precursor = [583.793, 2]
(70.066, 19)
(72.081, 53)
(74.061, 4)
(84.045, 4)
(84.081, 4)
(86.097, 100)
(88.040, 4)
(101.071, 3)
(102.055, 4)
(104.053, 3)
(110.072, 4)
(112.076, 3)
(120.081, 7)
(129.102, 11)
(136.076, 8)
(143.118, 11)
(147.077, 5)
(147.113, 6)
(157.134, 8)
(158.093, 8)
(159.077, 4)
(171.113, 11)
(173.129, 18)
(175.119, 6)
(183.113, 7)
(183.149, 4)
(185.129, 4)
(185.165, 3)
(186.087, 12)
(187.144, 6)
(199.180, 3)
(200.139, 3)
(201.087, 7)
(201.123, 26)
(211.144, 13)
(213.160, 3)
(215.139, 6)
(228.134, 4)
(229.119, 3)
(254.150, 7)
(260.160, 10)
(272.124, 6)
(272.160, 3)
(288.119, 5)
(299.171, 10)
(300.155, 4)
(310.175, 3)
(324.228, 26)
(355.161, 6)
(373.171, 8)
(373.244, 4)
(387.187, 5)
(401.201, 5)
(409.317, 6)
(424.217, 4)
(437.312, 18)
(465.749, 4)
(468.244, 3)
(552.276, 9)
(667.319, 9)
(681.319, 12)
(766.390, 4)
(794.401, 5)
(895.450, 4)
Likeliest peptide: GDVTLEFTER (75%); else ISAEVGWNYK (10%)
The fragments do not clearly separate these candidates.
Precursor neutral mass: 1165.571 Da
Peaks accounted for (best match): 72.081: immonium V | 74.061: immonium T | 84.045: immonium E-H2O | 86.097: immonium L/I | 88.040: immonium D | 102.055: immonium E | 120.081: immonium F | 158.093: y1-NH3 | 175.119: y1 | 272.124: b3 | 355.161: b4-H2O | 373.171: b4 | 468.244: b5-H2O | 552.276: y4 | 681.319: y5 | 794.401: y6 | 895.450: y7

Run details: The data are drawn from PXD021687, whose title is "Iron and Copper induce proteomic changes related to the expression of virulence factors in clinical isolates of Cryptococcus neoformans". The origin of the sample is Cryptococcus neoformans VNI. Recorded for this sample: strain: clinical isolate 2807 (VNI); material: cytoplasmic protein extract of yeast cells; medium: minimal medium. The protease used was trypsin. Measurements were performed with Q Exactive HF as the instrument.